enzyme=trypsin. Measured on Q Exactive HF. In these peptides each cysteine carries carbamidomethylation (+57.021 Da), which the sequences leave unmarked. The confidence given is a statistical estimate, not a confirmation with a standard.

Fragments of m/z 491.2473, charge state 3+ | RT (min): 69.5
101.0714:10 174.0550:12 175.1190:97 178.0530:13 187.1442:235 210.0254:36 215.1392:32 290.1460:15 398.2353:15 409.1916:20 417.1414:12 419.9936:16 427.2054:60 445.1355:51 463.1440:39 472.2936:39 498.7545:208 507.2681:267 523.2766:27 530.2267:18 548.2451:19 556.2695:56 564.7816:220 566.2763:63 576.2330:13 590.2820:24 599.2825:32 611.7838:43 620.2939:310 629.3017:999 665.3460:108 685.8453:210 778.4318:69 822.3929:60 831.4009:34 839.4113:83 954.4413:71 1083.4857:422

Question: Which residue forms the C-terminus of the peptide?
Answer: That is arginine (R).

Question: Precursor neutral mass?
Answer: Using (m/z − 1.00728) × 3, the mass is 1470.720 Da.

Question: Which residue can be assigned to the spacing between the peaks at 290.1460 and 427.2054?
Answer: For a gap of 137.0594, the match is histidine (H), with residue mass 137.0589.

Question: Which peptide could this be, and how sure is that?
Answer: TLEDW[Dioxidation]LVRHDR (prob. 90%)

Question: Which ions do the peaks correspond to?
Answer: y1 = 175.1190, a2 = 187.1442, b2 = 215.1392, y2 = 290.1460, y6++ = 398.2353, y3-H2O = 409.1916, y3 = 427.2054, internal EDW[Dioxidation]-H2O = 445.1355, internal EDW[Dioxidation] = 463.1440, y7-NH3++ = 498.7545, y7++ = 507.2681, y8-NH3++ = 556.2695, y8++ = 564.7816, y4-NH3 = 566.2763, internal LEDW[Dioxidation] = 576.2330, y9-H2O++ = 620.2939, y9++ = 629.3017, y5-NH3 = 665.3460, y10++ = 685.8453, y6-NH3 = 778.4318

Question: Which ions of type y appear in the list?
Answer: y1, y2, y3, y6, y7, y8, y9 and y10.

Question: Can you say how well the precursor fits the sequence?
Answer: Theory gives m/z 491.2478; the error is then -1.0 ppm.

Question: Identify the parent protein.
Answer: Uncharacterized protein (CHLRE_09g398700v5, A0A2K3DCZ6), residues 303 to 313.